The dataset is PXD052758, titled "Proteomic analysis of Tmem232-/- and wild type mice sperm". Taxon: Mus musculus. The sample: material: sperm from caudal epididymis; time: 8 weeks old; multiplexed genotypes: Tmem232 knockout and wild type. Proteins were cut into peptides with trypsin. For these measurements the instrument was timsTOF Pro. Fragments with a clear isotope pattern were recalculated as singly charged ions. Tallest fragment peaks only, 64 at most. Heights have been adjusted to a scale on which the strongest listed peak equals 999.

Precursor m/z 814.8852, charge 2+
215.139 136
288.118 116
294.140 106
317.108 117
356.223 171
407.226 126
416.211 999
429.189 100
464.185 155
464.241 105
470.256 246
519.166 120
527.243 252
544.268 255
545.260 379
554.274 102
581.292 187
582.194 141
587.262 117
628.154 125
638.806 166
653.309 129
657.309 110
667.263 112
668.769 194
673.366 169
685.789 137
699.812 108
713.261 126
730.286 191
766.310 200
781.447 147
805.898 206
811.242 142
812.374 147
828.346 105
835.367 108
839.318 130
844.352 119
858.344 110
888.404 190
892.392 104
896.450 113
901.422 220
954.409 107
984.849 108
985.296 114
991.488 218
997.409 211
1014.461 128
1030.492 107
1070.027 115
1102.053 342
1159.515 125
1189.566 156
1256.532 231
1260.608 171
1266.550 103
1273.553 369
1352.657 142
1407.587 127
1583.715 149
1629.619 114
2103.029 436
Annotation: y4 (416.211) | y5 +Q (544.268) | y8 +DEI (901.422) | y10 +EE (1159.515) | y11 +N (1273.553) | b3 +EIL (356.223) | b4 +N (470.256) | y5-NH3 (527.243) | y11-NH3 (1256.532) | b5-H2O (581.292) | b8-H2O (954.409) | a2 (215.139)
Best candidate: EILNEEDEIQPN(+0.98)GK
Confidence: 65%
Measured neutral mass: 1627.756 Da